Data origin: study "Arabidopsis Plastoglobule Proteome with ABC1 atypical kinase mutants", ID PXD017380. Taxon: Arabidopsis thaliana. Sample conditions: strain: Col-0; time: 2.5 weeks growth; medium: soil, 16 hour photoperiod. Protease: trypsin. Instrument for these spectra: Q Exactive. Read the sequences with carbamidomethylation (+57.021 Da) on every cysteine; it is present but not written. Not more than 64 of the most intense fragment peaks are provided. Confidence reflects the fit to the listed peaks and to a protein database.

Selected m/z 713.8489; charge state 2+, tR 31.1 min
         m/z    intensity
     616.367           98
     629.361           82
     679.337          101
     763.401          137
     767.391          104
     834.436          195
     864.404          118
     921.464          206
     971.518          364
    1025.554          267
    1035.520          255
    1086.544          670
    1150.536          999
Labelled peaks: 616.367 (y5), 763.401 (y6 +M[+15.9949]), 834.436 (y7 +A), 921.464 (y8 +S), 1035.520 (y9 +N), 1150.536 (y10 +D), 971.518 (y9-CH4SO), 1086.544 (y10-CH4SO)
Hits:
- LYDNSAM[+15.9949]ENLLK, probability 99%
PTMs: oxidation on M7
Elemental formula: C61H99N15O22S
Matched intensity: 81%
Bond coverage: 6 of 11
Observed mass: 1425.683 Da